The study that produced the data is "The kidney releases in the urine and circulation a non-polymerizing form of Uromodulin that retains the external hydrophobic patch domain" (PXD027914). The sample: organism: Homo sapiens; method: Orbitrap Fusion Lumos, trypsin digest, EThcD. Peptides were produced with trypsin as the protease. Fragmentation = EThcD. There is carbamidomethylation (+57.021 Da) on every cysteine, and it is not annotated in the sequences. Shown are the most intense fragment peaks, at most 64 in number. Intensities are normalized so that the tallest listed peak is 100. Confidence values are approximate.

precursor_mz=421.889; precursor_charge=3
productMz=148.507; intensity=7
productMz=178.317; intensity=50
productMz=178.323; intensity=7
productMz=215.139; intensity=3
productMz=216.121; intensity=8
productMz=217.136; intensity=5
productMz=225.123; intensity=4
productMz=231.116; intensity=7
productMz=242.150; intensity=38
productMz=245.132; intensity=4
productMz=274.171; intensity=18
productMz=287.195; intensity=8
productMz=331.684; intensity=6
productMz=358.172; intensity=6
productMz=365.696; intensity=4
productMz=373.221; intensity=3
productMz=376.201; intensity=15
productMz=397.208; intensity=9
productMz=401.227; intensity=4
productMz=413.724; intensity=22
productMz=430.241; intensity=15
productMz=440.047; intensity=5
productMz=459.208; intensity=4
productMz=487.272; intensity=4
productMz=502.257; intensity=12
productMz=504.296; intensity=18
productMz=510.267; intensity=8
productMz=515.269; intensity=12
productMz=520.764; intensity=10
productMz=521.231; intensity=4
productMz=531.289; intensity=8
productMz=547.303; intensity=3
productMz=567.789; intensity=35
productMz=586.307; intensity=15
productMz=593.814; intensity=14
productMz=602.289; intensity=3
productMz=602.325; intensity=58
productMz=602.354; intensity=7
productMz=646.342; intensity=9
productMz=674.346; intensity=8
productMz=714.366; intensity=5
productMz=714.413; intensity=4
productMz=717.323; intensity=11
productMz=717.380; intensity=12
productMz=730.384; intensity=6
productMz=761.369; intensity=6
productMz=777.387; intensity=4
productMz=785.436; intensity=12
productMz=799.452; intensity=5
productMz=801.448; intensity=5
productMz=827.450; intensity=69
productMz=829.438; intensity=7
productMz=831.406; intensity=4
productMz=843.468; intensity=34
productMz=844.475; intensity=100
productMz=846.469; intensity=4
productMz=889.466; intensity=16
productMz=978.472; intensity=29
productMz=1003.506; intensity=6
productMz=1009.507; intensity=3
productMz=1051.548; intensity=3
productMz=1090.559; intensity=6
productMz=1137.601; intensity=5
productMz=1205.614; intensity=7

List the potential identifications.
MINKDDPFRK
Confidence: confident

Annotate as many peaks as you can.
217.136 is a2, 245.132 is b2, 274.171 is y4^2, 287.195 is z2, 331.684 is y5^2, 358.172 is int. NKD, 376.201 is c3, 401.227 is int. PFR, 487.272 is b4, 502.257 is z8^2, 504.296 is c4, 510.267 is y8^2, 567.789 is c9^2, 646.342 is z5, 717.323 is b6, 761.369 is z6, 777.387 is y6, 831.406 is c7, 889.466 is z7, 978.472 is c8, 1003.506 is z8

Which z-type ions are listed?
z2, z5, z6, z7 and z8.